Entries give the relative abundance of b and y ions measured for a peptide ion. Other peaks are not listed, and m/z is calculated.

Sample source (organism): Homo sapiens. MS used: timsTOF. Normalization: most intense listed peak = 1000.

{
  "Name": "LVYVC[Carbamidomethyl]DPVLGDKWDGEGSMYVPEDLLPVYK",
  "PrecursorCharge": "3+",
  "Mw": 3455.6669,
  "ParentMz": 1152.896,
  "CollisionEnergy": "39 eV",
  "m_z": [376.223, 475.292, 506.297, 537.297, 586.832, 619.381, 635.322, 732.465, 750.349, 898.942, 923.938, 946.470, 952.448, 1059.554, 1061.485, 1073.588, 1143.016, 1172.656, 1192.551, 1199.567, 1231.603, 1256.109, 1305.643, 1335.719, 1354.170, 1411.683, 1466.760, 1476.196, 1491.699, 1574.256, 1622.765],
  "int": [159, 235, 1000, 401, 661, 267, 278, 155, 249, 137, 386, 209, 271, 166, 217, 278, 166, 224, 412, 343, 152, 209, 357, 235, 560, 220, 130, 325, 235, 458, 534],
  "assignment": ["b3", "b4", "y4", "y9(2+)", "y10(2+)", "y5", "b5", "y6", "b6", "y16(2+)", "b16(2+)", "b8", "b17(2+)", "b9", "b19(2+)", "y9", "b20(2+)", "y10", "b21(2+)", "y21(2+)", "b11", "y22(2+)", "y23(2+)", "y11", "y24(2+)", "y25(2+)", "y12", "b26(2+)", "y26(2+)", "b28(2+)", "y28(2+)"]
}

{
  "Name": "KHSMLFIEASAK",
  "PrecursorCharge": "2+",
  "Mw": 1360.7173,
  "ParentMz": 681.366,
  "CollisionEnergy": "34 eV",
  "m_z": [266.161, 305.182, 376.219, 484.234, 505.262, 597.318, 618.346, 744.386, 765.414, 857.470, 878.498, 1009.539, 1057.550, 1096.571, 1144.582, 1233.630],
  "int": [488, 768, 806, 783, 535, 364, 651, 566, 364, 341, 1000, 845, 744, 574, 612, 240],
  "assignment": ["b2", "y3", "y4", "b4", "y5", "b5", "y6", "b6", "y7", "b7", "y8", "y9", "b9", "y10", "b10", "y11"]
}

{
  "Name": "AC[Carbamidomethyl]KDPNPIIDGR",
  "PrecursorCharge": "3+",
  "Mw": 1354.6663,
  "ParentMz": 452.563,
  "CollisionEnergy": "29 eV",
  "m_z": [232.075, 232.140, 286.628, 343.650, 347.167, 360.170, 392.176, 460.251, 475.197, 572.250, 573.336, 642.822, 670.388, 686.293, 784.431, 881.484],
  "int": [426, 769, 851, 769, 923, 328, 718, 1000, 590, 256, 759, 426, 728, 631, 169, 338],
  "assignment": ["b2", "y2", "b5(2+)", "b6(2+)", "y3", "b3", "b7(2+)", "y4", "b4", "b5", "y5", "y11(2+)", "y6", "b6", "y7", "y8"]
}

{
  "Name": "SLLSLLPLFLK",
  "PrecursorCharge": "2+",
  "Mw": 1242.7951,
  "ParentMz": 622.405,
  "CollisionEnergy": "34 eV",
  "m_z": [520.349, 617.402, 730.486, 843.570, 930.602, 1043.686],
  "int": [185, 573, 1000, 524, 847, 371],
  "assignment": ["y4", "y5", "y6", "y7", "y8", "y9"]
}

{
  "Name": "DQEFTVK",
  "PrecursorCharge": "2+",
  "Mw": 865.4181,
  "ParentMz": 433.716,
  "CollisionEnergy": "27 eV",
  "m_z": [246.181, 347.229, 373.135, 494.297, 520.204, 621.251, 623.340, 720.320],
  "int": [265, 527, 215, 436, 342, 195, 1000, 302],
  "assignment": ["y2", "y3", "b3", "y4", "b4", "b5", "y5", "b6"]
}

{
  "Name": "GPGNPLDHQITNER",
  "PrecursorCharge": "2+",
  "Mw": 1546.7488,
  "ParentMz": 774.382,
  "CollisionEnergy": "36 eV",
  "m_z": [326.146, 519.252, 536.283, 632.336, 651.310, 760.395, 788.369, 897.454, 1012.481, 1029.511, 1125.565, 1222.617],
  "int": [367, 745, 531, 857, 939, 735, 602, 929, 1000, 704, 398, 255],
  "assignment": ["b4", "y4", "b6", "y5", "b7", "y6", "b8", "y7", "y8", "b10", "y9", "y10"]
}

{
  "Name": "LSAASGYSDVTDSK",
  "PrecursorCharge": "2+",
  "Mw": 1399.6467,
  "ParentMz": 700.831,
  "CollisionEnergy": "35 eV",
  "m_z": [234.145, 343.198, 430.230, 487.251, 549.288, 664.315, 751.347, 914.410, 951.442, 971.432, 1052.490, 1058.464, 1129.501, 1167.516, 1200.538, 1287.570],
  "int": [691, 1000, 228, 426, 426, 426, 821, 475, 259, 543, 475, 624, 747, 179, 253, 154],
  "assignment": ["y2", "b4", "b5", "b6", "y5", "y6", "y7", "y8", "b10", "y9", "b11", "y10", "y11", "b12", "y12", "y13"]
}

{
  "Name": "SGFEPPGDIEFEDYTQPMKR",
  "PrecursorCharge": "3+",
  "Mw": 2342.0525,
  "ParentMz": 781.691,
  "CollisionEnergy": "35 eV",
  "m_z": [292.129, 380.710, 421.172, 518.225, 531.307, 657.811, 778.874, 864.898, 900.410, 913.425, 923.477, 961.951, 1026.473, 1128.518, 1167.546, 1314.615],
  "int": [418, 281, 336, 284, 281, 99, 225, 196, 99, 494, 278, 1000, 304, 292, 111, 140],
  "assignment": ["b3", "y6(2+)", "b4", "b5", "y4", "y10(2+)", "y12(2+)", "y14(2+)", "b9", "y15(2+)", "y7", "y16(2+)", "y17(2+)", "y19(2+)", "y9", "y10"]
}

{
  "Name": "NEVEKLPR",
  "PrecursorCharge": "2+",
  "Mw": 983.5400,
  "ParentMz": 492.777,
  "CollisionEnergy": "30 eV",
  "m_z": [244.093, 272.172, 343.161, 385.256, 513.351, 600.299, 642.393, 713.383, 741.462, 870.504],
  "int": [228, 430, 235, 158, 232, 276, 1000, 368, 346, 217],
  "assignment": ["b2", "y2", "b3", "y3", "y4", "b5", "y5", "b6", "y6", "y7"]
}

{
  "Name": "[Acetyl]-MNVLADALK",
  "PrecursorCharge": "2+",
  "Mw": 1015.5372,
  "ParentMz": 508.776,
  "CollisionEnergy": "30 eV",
  "m_z": [260.197, 288.101, 331.234, 387.170, 446.261, 500.254, 517.298, 571.291, 630.382, 686.318, 729.451, 843.493],
  "int": [386, 552, 292, 471, 278, 507, 592, 175, 587, 345, 1000, 803],
  "assignment": ["y2", "b2", "y3", "b3", "y4", "b4", "y5", "b5", "y6", "b6", "y7", "y8"]
}

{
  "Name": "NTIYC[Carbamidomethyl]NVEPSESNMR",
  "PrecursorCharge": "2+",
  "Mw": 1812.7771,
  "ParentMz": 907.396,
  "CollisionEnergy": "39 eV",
  "m_z": [329.182, 492.245, 507.234, 652.276, 766.319, 820.362, 865.387, 949.404, 994.430, 1048.473, 1162.516, 1322.546, 1485.610],
  "int": [472, 1000, 296, 629, 380, 944, 481, 398, 621, 731, 583, 602, 491],
  "assignment": ["b3", "b4", "y4", "b5", "b6", "y7", "b7", "y8", "b8", "y9", "y10", "y11", "y12"]
}